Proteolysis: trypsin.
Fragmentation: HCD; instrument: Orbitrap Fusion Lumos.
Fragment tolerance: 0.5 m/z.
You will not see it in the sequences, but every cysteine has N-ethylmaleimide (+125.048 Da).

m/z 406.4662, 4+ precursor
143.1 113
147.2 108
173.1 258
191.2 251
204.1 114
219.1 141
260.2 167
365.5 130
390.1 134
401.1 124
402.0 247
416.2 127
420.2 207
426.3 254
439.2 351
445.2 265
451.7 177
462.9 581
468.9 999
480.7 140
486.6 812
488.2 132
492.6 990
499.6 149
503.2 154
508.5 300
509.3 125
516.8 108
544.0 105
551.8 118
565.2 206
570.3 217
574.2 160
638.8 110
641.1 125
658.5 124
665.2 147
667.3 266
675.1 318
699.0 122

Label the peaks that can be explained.
| m/z | ion |
|---|---|
| 468.9 | y(13)+++ |
| 492.6 | y(14)+++ |
| 675.1 | y(6) |
| 667.3 | y(12)++ |
| 402.0 | precursor-H2O++++ |
| 570.3 | y(10)++ |
| 574.2 | y(5) |
| 503.2 | y(4) |
| 219.1 | b(2) |
| 390.1 | y(3) |
| 551.8 | b(11)-H2O++ |
| 204.1 | y(2) |
| 638.8 | y(11)++ |

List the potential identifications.
#1 FAAGHDLVHTALWGK: 99%

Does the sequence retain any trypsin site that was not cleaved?
None.